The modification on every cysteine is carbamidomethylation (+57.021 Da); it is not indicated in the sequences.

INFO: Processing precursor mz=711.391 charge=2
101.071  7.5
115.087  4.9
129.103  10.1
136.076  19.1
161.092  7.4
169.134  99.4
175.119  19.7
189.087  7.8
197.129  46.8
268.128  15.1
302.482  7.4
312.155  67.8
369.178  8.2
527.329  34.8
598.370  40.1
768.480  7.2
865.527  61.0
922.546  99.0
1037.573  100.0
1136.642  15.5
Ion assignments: 175.119: y1, 527.329: y5, 598.370: y6, 768.480: y8, 865.527: y9, 922.546: y10, 1037.573: y11, 1136.642: y12, 189.087: b2, 268.128: b3-H2O, 161.092: a2, 169.134: int PV-CO, 197.129: int PV, 312.155: int PVD, 369.178: int PVDG
First choice: TSPVDGPGLAPLAAR
Conf.: 99%
Formula: C62H104N18O20 | Calculated mass: 1420.7674 Da | Explained intensity: 93% | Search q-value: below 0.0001 | Measured neutral mass: 1420.767 Da | Order not fixed by the main ion series: T1-S2, G8-L9, P11-A14

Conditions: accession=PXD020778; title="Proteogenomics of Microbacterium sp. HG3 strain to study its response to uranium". The sample derives from Microbacterium sp. The sample: strain: HG3. Cleaved with trypsin. Data acquired on Q Exactive HF.